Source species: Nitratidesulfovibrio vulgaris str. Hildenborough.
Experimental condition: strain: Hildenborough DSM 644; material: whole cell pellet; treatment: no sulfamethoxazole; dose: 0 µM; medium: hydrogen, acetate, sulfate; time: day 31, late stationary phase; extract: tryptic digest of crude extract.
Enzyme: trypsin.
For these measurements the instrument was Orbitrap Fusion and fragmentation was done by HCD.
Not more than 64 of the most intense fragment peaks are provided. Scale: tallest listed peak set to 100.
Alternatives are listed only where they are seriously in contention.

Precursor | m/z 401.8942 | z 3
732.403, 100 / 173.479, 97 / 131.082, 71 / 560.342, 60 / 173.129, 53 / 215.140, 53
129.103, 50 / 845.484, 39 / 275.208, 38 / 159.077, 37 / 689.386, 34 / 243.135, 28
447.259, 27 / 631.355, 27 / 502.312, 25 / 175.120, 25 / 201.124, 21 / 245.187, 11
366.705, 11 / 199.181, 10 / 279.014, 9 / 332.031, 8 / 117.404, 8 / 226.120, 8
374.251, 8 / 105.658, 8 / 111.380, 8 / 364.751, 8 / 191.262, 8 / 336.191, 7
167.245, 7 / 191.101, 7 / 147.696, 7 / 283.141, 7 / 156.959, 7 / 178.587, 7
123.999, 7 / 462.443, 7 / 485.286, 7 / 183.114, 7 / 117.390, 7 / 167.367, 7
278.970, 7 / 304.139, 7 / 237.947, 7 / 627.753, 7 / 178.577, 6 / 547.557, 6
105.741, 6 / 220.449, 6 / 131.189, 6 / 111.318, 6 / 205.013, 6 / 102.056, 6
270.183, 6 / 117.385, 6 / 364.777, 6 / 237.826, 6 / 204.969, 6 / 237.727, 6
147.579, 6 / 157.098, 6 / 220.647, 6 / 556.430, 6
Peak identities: y1 +R (175.120) | y3 +AK (374.251) | y4 +Q (502.312) | y5 +E (631.355) | y6 +T (732.403) | y6^2 (366.705) | y7 +I (845.484) | b2 +SA (159.077) | y4-17 (485.286) | a2 (131.082) | imm. E (102.056)
Call: SASLITEQAKR (99%)
Modifications: none
Formula: C50H90N16O18
Monoisotopic mass: 1202.6619 Da
Cleavages seen: 7 of 10
From protein: ATP synthase subunit b (atpF, Q72E00)
Position in protein: 114-124
Species: Nitratidesulfovibrio vulgaris
Measured neutral mass: 1202.661 Da
Residues the ladder does not order: S1-A2, S3-L4, A9-K10